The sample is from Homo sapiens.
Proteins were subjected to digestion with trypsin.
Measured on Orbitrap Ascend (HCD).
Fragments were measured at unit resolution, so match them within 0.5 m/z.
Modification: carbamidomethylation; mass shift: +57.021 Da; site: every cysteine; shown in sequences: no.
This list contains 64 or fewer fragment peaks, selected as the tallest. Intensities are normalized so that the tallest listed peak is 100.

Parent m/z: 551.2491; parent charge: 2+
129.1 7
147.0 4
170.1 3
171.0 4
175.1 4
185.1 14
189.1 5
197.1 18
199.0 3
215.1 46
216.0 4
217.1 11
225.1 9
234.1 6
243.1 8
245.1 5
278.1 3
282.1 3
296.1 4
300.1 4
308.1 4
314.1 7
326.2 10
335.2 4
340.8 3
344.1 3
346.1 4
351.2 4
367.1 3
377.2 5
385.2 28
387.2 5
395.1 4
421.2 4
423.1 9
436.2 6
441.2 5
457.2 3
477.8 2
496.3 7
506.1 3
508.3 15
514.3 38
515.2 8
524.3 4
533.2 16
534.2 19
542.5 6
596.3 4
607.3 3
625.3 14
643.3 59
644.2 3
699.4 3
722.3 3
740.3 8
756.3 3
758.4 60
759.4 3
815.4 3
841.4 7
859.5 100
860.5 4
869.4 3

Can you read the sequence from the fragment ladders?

Precursor (2+) at m/z 551.2491: neutral mass 1100.484 Da.

y-ion ladder, read starting at the C-terminus, from H2O plus a proton (19.018):
y 185.1: +166.1 = an unread stretch
y 314.1: +129.0 = E
y 385.2: +71.1 = A
y 514.3: +129.1 = E
y 643.3: +129.0 = E
y 758.4: +115.1 = D
y 859.5: +101.1 = T
From the last y ion to the whole peptide (MH+): 242.0 = a mass that would fit E + L/I, or K/Q + N

Stepping through the b ions from the N-terminus, beginning from a proton (1.007):
b2 243.1: +242.1 = a mass that would fit E + L/I, or K/Q + N
b3 344.1: +101.0 = T

So far the sequence reads [242.1 Da]TDEEAE[166.1 Da], with masses in place of the unread parts.

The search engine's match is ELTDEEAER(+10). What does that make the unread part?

- EL: calculated 242.127, observed 242.1
- R(+10): calculated 166.109, observed 166.1
Peptide mass: 1100.486 Da (calculated).

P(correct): 0.99
Labelled peaks: y1 = 185.1; y2 = 314.1; y3 = 385.2; y4 = 514.3; y5 = 643.3; y6 = 758.4; y7 = 859.5; b2 = 243.1; b3 = 344.1; y2-H2O = 296.1; y4-H2O = 496.3; y5-H2O = 625.3; y6-H2O = 740.3; y7-H2O = 841.4; b2-H2O = 225.1; b3-H2O = 326.2; b4-H2O = 441.2; a2 = 215.1; y4 M+1 = 515.2; y5 M+1 = 644.2; y6 M+1 = 759.4; y7 M+1 = 860.5